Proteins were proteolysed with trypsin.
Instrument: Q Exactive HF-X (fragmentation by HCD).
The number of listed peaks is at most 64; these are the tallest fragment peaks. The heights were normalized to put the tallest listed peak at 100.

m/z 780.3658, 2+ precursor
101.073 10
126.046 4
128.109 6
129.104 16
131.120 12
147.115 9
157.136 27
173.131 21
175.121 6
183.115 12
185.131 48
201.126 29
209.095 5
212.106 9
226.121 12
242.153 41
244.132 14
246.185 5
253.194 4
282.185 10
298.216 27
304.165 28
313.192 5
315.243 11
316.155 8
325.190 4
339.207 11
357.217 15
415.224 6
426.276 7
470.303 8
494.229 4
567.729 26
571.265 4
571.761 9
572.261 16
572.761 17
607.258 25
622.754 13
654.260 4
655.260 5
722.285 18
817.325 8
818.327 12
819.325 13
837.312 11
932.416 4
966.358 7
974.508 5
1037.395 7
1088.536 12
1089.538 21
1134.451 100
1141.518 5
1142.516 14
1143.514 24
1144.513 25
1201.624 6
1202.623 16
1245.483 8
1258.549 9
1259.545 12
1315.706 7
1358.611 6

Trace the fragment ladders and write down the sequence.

At charge 2+, a precursor m/z of 780.3658 gives a neutral mass of 1558.717 Da.

The y series is read from the C-terminus and starts from water plus a proton (19.018):
y1 175.121: +156.103 = R
y2 304.165: +129.044 = E
y(n) 607.258: +303.093 = unidentified residues
y(n) 722.285: +115.027 = possibly D
y(n) 837.312: +115.027 = D
y(n) 966.358: +129.046 = E
y(n) 1037.395: +71.037 = A
y(n) 1134.451: +97.056 = P
Last y ion to whole peptide (MH+): 425.27 = unidentified residues

b series, read from the N-terminus, starting from a proton (1.007):
b2 185.131: +184.124 = a gap consistent with A + L/I
b3 298.216: +113.085 = L/I
b4 426.276: +128.060 = Q

Partial sequence: <184.124>LQPAED<115.027><303.093>ER. L stands for leucine or isoleucine, which have the same mass.

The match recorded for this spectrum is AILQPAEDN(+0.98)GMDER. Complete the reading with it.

Gap 184.124 -> AI (184.121)
Gap 115.027 -> N(+0.98) (115.027)
Gap 303.093 -> GMD (303.089)
Its calculated mass is 1558.693 Da, and the precursor gives 1558.717.

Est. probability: 99%
Annotated peaks: 175.121 (y1+), 304.165 (y2+), 607.258 (y5+), 722.285 (y6+), 837.312 (y7+), 966.358 (y8+), 1037.395 (y9+), 1134.451 (y10+), 567.729 (y10++), 185.131 (b2+), 298.216 (b3+), 426.276 (b4+), 1245.483 (y11-NH3+), 622.754 (y11-H2O++), 157.136 (a2+), 226.121 (internal QP), 242.153 (internal LQ), 339.207 (internal LQP), 101.073 (Imm-Q)